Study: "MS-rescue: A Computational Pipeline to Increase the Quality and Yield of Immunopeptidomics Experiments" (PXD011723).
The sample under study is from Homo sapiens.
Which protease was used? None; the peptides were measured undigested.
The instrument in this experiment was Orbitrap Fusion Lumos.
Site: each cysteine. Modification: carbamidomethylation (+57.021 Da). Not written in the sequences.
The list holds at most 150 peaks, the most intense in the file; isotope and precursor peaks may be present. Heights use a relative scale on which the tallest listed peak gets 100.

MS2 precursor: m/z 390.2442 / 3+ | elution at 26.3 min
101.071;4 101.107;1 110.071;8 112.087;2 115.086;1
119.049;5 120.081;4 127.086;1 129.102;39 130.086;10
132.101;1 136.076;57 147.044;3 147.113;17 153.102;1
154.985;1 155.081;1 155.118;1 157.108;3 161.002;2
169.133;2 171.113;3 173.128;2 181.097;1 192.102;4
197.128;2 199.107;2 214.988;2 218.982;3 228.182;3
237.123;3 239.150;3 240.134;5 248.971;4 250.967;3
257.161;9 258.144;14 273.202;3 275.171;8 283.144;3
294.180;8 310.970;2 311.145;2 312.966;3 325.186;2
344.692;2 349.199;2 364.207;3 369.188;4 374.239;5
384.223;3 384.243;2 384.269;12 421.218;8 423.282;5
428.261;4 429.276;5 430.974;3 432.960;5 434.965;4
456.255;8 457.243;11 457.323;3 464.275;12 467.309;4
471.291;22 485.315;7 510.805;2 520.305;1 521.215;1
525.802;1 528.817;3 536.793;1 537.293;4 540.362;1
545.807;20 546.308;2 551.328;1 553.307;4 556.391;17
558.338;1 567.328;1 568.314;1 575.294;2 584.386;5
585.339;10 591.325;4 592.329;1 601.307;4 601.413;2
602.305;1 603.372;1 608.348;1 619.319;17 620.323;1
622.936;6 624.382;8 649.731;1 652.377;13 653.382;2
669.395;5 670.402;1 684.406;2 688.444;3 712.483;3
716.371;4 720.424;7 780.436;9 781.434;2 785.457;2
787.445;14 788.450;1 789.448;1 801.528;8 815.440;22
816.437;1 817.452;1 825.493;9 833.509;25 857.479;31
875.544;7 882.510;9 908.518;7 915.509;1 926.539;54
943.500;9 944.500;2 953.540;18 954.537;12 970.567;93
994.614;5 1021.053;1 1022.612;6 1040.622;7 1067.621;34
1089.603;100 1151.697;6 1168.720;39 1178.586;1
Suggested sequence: RVKTVKYFK
Match confidence: 99%
Runners-up: n/a
Elemental formula: C56H93N15O12 | Precursor mass error: -1.7 ppm | Cleavages seen: 6 of 8 | Species: Homo sapiens | Precursor neutral mass: 1167.711 Da | Stretches of unproven order: R1-K3
Peak annotations: imm Y 136.076, p+ 1168.720, y1-H2O+ 129.102, a5+ 556.391, y1+ 147.113, b3+ 384.269, y3+ 457.243, y1-NH3+ 130.086, y4+ 585.339, y2+ 294.180, b7+ 875.544, b4+ 485.315, b8+ 1022.612, y8-H2O+ 994.614, b5+ 584.386, b2-NH3++ 120.081, b4-H2O+ 467.309, a4+ 457.323, b6+ 712.483, b2-NH3+ 239.150, y6-H2O++ 384.223, a2+ 228.182, p-H2O+++ 384.243, y5+ 684.406, y6+ 785.457, imm R-NH3 112.087, y4-NH3+ 568.314, y4-H2O+ 567.328, imm K 101.107